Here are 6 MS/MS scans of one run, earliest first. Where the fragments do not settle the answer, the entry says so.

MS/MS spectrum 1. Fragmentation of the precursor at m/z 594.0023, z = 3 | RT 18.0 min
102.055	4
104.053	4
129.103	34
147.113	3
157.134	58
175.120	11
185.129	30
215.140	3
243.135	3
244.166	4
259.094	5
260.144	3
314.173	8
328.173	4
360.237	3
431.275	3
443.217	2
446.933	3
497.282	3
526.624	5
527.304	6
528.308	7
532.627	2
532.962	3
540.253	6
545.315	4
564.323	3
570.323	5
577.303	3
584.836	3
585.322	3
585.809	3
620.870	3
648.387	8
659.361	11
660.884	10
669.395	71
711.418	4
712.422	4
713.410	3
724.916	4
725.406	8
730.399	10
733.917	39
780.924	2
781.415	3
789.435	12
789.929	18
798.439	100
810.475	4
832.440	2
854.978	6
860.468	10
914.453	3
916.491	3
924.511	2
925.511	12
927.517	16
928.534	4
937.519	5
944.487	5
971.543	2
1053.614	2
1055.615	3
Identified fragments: none
Interpretation: unassigned

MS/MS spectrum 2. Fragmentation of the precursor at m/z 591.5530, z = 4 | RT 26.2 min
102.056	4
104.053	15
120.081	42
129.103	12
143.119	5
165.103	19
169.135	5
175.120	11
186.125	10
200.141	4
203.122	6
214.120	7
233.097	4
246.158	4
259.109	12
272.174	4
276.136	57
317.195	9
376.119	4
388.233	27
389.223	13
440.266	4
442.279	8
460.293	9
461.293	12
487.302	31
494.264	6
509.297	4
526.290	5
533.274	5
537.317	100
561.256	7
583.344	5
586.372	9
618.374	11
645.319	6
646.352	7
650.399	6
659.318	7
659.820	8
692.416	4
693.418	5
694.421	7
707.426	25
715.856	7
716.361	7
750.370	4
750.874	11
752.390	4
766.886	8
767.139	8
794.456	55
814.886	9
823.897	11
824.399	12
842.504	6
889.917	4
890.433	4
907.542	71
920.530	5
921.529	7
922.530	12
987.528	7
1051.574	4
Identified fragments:
ion	m/z
y1 +R	175.120
y2 +A	246.158
y3 +A	317.195
y4 +A	388.233
y5 +V	487.302
y6 +V	586.372
b10^2	561.256
b12^2 +PV	659.318
b13^2 +L	715.856
b15^2 +SE	823.897
b14-H2O^2	750.370
b15-H2O^2	814.886
a2	203.122
imm(E)	102.056
imm(M)	104.053
b12^2+i	659.820
b13^2+i	716.361
b15^2+i	824.399
Interpretation: MVNIAM[Oxidation]HGHNPVLSEMVVAAAR
Estimated confidence: toss-up
Alternative assignments: M[Oxidation]VNIAMHGHNPVLSEMVVAAAR, long shot
Positional isomers that this scan does not fully resolve.
Likely co-fragmented peptide: FQLSGIPPAPR, 2+, precursor 591.84. Ions: y2 272.174, b2 276.136, b3 389.223, y4 440.266, b5 533.274, y5 537.317, y6 650.399, y7 707.426, y8 794.456, y9 907.542

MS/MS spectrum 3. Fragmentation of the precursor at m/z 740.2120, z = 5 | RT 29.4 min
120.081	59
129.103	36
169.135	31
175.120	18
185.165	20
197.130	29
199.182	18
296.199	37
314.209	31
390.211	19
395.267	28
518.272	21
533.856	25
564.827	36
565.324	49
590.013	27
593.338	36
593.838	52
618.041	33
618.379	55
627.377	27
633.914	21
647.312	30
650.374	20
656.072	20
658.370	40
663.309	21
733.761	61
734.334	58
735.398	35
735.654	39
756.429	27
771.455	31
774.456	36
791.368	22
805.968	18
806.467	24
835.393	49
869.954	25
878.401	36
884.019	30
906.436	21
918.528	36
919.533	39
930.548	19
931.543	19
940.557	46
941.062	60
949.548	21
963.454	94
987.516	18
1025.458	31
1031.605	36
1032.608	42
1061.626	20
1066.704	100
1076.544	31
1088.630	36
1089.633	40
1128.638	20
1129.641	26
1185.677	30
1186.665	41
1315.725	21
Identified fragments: none
Interpretation: unidentified
Part of the spectrum fits: RPIGSFIFLGPTGVGKTELAR, 3+, precursor 739.43. Ions: y1 175.120, b6 658.370, b7 771.455, b9 1031.605, b10 1088.630, y11 1128.638, b11 1185.677

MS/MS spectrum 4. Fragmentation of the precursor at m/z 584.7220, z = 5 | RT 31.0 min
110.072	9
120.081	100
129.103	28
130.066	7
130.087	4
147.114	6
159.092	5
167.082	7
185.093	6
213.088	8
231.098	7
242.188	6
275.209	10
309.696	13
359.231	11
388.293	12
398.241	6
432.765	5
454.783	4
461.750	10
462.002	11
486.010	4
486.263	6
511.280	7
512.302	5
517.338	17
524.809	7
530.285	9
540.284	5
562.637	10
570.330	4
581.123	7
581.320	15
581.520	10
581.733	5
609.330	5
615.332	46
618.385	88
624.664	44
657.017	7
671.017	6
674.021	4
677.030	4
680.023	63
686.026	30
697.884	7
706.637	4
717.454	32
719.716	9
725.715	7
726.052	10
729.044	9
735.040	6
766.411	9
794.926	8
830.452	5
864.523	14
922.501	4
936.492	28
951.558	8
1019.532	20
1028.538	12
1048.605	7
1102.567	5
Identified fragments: none
Interpretation: no reliable match

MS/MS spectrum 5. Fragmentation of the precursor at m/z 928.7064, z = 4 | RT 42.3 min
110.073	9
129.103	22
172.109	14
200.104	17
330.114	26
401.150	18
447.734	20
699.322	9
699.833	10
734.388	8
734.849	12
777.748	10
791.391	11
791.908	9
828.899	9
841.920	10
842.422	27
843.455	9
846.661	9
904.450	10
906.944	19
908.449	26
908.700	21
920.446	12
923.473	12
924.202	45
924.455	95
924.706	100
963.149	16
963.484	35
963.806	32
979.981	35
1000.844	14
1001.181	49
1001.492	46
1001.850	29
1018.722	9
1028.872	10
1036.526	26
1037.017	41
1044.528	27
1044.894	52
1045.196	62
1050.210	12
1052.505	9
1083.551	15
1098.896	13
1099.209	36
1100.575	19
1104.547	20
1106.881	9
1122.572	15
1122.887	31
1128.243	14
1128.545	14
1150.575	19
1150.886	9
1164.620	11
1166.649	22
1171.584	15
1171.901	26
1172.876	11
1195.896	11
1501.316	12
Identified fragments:
ion	m/z
y8^2	447.734
y12^2	699.322
y13^2 +A	734.849
y14^2 +I	791.391
y15^2 +T	841.920
y17^2 +FE	979.981
y18^2 +L	1036.526
y19^2 +K	1100.575
y20^2 +K	1164.620
y22^3 +TV	843.455
y25^3 +DED	963.149
y26^3 +L	1000.844
y27^3 +M	1044.528
y28^3 +Y	1098.896
y30^3 +M[Oxidation]A	1171.584
b2 +QA	200.104
b19^2	1122.572
b3-NH3	330.114
b4-NH3	401.150
a2	172.109
p-H2O^4	924.202
p-NH3^4	924.455
p-NH3^4+i	924.706
y25^3+i	963.484
y26^3+i	1001.181
Interpretation: QAM[Oxidation]AYMLDEDTVKKLFETIAPQYDGRQGGYTR
Estimated confidence: very likely

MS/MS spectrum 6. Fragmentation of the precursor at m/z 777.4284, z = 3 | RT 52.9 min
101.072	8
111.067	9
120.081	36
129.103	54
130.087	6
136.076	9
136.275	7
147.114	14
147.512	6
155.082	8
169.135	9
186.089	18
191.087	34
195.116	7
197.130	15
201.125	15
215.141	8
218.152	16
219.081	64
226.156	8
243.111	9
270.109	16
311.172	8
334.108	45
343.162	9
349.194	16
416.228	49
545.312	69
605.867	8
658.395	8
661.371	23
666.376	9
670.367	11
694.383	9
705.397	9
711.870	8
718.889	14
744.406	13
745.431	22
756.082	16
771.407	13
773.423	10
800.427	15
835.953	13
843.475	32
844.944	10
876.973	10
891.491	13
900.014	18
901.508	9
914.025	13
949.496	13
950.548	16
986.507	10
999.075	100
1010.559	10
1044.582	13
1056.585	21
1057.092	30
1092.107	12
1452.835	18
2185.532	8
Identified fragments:
ion	m/z
y1 +K	147.114
y2 +A	218.152
y3 +M	349.194
y5 +PV	545.312
y6 +I	658.395
y7 +S	745.431
y10 +EAV	1044.582
y15^2	843.475
y16^2 +I	900.014
y17^2 +T	950.548
y18^2 +P	999.075
y19^2 +D	1056.585
y20^2 +A	1092.107
b2 +M[Oxidation]A	219.081
b3 +D	334.108
y1-H2O	129.103
y1-NH3	130.087
y2-NH3	201.125
b2-CH4SO	155.082
b3-CH4SO	270.109
b7-CH4SO	694.383
a2	191.087
p-CH4SO^3	756.082
p-H2O^3	771.407
int(PV-CO)	169.135
int(PV)	197.130
int(TI)	215.141
imm(Q)	101.072
y19^2+i	1057.092
Interpretation: M[Oxidation]ADPTIIQRIMEAVSIPVMAK
Estimated confidence: very likely

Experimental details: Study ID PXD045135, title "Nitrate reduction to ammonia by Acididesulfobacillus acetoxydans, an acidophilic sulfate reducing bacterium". Sample organism: Acididesulfobacillus acetoxydans. Acididesulfobacillus acetoxydans, an acidophilic sulfate reducer, was grown with nitrate or sulfate as electron acceptor to find enzymes of dissimilatory nitrate reduction to ammonium. Comparative proteomics of four biological replicates per condition was performed. Conditions of this sample: strain: DSM 29876; material: cells; medium: anoxic basal medium with glycerol and yeast extract; time: mid-exponential phase; treatment: sulfate as electron acceptor (20 mM sulfate). enzyme=trypsin. The fragmentation method was HCD, and the measurements were made on Orbitrap Exploris 480.